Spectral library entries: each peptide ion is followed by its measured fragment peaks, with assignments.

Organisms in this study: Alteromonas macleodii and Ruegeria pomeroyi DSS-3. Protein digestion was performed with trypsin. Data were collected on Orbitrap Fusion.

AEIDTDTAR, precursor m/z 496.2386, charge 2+
155.0819, 208
155.0941, 11
158.0926, 49 (y1-NH3)
159.1130, 12
171.0763, 10
173.0925, 777 (a2)
175.1193, 191 (y1)
183.1130, 31
189.0876, 32 (DT-CO internal)
197.1288, 64
199.0716, 32 (DT-H2O internal)
201.0873, 674 (b2)
201.1239, 53
215.1387, 63
217.0816, 44 (DT internal)
225.1229, 15
229.1160, 69
246.1563, 61 (y2)
303.1780, 15
314.1721, 13 (b3)
329.1944, 28 (y3-H2O)
330.1762, 34 (y3-NH3)
330.6522, 12 (y6-H2O^2)
340.1527, 14
347.2042, 431 (y3)
361.1823, 40
387.1918, 15 (y7-H2O^2)
392.2113, 12
415.1467, 12
429.1980, 11 (b4)
433.1581, 12 (DTDT internal)
445.2040, 31 (y4-NH3)
462.2326, 130 (y4)
486.1849, 11
519.2542, 35
528.2368, 12
545.2695, 40 (y5-H2O)
546.2572, 27 (y5-NH3)
563.2794, 653 (y5)
572.3130, 11
634.2819, 15
660.2966, 121 (y6-H2O)
678.3061, 999 (y6)
747.3678, 12
773.3712, 47
791.3904, 735 (y7)
902.4264, 42 (y8-H2O)
920.4323, 14 (y8)
Posterior probability: 0.99

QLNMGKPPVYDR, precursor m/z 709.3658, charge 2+
169.1333, 42 (PV-CO internal)
171.1126, 29
175.1187, 272 (y1)
186.1234, 137 (GK internal)
196.1442, 108
197.1284, 164 (PV internal)
214.1546, 205 (a2)
218.0955, 40 (NM-CO internal)
224.1389, 86 (b2-H2O)
225.1231, 68 (b2-NH3)
228.1337, 27 (LN internal)
242.1494, 149 (b2)
246.0902, 74 (NM internal)
286.1400, 34
288.0828, 32
289.1866, 28
294.1805, 32 (PPV internal)
303.1107, 43 (NMG internal)
317.1061, 45
317.1640, 39 (MGK internal)
338.1822, 99 (b3-H2O)
339.1654, 339 (b3-NH3)
356.1926, 153 (b3)
360.2236, 34
373.6934, 62 (y6^2)
394.2076, 96
401.1659, 48
453.2087, 34 (y3)
456.2110, 32
469.2250, 30 (b4-H2O)
470.2069, 47 (b4-NH3)
488.2852, 45
524.2462, 46
525.2446, 53
543.3124, 33
559.3184, 40
572.2717, 70 (PPVYD internal)
588.7960, 32 (y10^2)
589.2972, 59
590.2917, 34
602.2845, 33
617.2881, 28
645.8370, 34
649.3318, 93 (y5)
654.3355, 47 (b6-H2O)
673.3600, 91
686.3491, 33
691.8490, 28
692.3439, 35
700.3587, 90 (p-H2O^2)
700.8565, 187 (p-NH3^2)
728.3704, 52 (y6-H2O)
729.3550, 71 (y6-NH3)
746.3818, 999 (y6)
772.4244, 55
874.4756, 60 (y7)
887.4583, 79
931.4995, 252 (y8)
991.5262, 38
1062.5361, 100 (y9)
1064.5315, 30
1159.5626, 27 (y10-NH3)
1176.5850, 188 (y10)
1305.5717, 31
Posterior probability: 0.99

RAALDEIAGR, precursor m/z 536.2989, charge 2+
152.0566, 372
157.1084, 189 (y1-H2O)
157.1334, 181
158.0924, 420 (y1-NH3)
159.0759, 67
169.0971, 106
171.1131, 74
171.1490, 430
173.1288, 74
175.1189, 999 (y1)
183.1248, 149
187.0712, 77
199.1440, 404
211.1207, 82 (b2-NH3)
215.1136, 168 (y2-NH3)
215.1385, 82
240.1342, 78
249.1237, 84
270.1809, 258
286.1506, 173 (y3-NH3)
303.1784, 81 (y3)
305.1602, 289
344.1975, 111
406.2070, 118
412.2651, 69 (b4)
416.2618, 270 (y4)
444.7591, 122
457.2906, 101
492.2943, 153
506.7733, 76
510.2677, 182 (b5-NH3)
518.3123, 168
519.2943, 160
526.7773, 137
527.2935, 838 (b5)
527.7860, 881 (p-NH3^2)
544.3178, 69
545.3042, 569 (y5)
562.2956, 112
628.3447, 74 (a6)
639.3145, 111 (b6-NH3)
645.3660, 69
646.3748, 92
656.3356, 476 (b6)
659.3459, 110
660.3323, 137 (y6)
701.3555, 79
702.3870, 479
709.3688, 76
741.4228, 72 (a7)
760.4178, 182
769.4207, 162 (b7)
773.4192, 92 (y7)
801.4586, 190
806.4131, 67
812.4624, 84 (a8)
840.4525, 151 (b8)
844.4498, 196 (y8)
872.4973, 417
888.5175, 131
897.4797, 160 (b9)
913.4659, 82
915.4891, 323 (y9)
1012.5414, 145
Posterior probability: 0.99